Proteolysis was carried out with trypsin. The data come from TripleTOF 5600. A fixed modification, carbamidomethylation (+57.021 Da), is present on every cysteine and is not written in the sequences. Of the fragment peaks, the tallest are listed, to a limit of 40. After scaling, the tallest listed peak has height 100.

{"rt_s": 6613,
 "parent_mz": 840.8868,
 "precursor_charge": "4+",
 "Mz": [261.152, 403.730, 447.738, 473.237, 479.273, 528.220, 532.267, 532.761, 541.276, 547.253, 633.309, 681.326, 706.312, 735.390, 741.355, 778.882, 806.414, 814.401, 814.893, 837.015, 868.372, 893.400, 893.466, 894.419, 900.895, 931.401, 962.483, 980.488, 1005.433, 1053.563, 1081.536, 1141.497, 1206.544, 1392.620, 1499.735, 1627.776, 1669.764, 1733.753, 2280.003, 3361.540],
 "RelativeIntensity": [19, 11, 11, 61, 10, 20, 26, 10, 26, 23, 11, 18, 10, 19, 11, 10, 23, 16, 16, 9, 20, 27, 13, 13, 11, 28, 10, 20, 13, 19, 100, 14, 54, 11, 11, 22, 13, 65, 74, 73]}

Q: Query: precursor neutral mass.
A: It comes to 3359.518 Da, via (m/z − 1.00728) × 4.

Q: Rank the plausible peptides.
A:
1. RPPQQQASSTPSSFGAPPM[Oxidation]GEPSEPDAHPDNK - 0.99

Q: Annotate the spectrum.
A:
- y2, 261.152
- y4, 473.237
- b4, 479.273
- b10-H2O++, 532.267
- b10-NH3++, 532.761
- b10++, 541.276
- internal PSSFGA, 547.253
- b12++, 633.309
- y6, 681.326
- b6, 735.390
- b14-H2O++, 741.355
- b15++, 778.882
- b7, 806.414
- b16++, 814.401
- y8, 893.400
- b8, 893.466
- y18++, 931.401
- b9-H2O, 962.483
- b9, 980.488
- y9-NH3, 1005.433
- b10, 1081.536
- y11, 1206.544
- y13, 1392.620
- b14, 1499.735
- b16, 1627.776
- y16, 1733.753
- y22, 2280.003

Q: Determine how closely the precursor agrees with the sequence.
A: Calculation gives m/z 840.8851, hence an error of +2.0 ppm.